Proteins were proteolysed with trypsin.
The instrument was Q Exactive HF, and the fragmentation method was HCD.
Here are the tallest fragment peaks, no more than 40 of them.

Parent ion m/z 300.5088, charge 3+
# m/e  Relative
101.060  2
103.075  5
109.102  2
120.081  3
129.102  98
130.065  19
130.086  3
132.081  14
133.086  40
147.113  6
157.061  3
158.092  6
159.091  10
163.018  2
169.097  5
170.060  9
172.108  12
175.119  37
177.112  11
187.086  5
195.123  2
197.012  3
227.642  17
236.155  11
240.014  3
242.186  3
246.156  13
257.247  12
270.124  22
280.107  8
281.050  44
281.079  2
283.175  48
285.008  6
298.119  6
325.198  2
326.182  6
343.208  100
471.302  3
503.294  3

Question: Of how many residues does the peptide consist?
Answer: The peptide is 7 residues long.

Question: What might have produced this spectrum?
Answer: EWLKPAR
ID confidence: 95%

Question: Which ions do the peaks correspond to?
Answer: 175.119 [y1] | 246.156 [y2] | 343.208 [y3] | 172.108 [y3++] | 471.302 [y4] | 236.155 [y4++] | 158.092 [y1-NH3] | 325.198 [y3-H2O] | 326.182 [y3-NH3] | 227.642 [y4-NH3++] | 298.119 [b2-H2O] | 159.091 [imm(W)]

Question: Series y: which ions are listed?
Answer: y1, y2, y3 and y4.

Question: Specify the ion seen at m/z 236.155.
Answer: m/z 236.155: y4++, the last 4 residues (KPAR), charge 2+.

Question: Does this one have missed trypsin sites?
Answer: It has none.

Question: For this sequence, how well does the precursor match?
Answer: The mass error is +2.3 ppm, as the calculated m/z is 300.5081.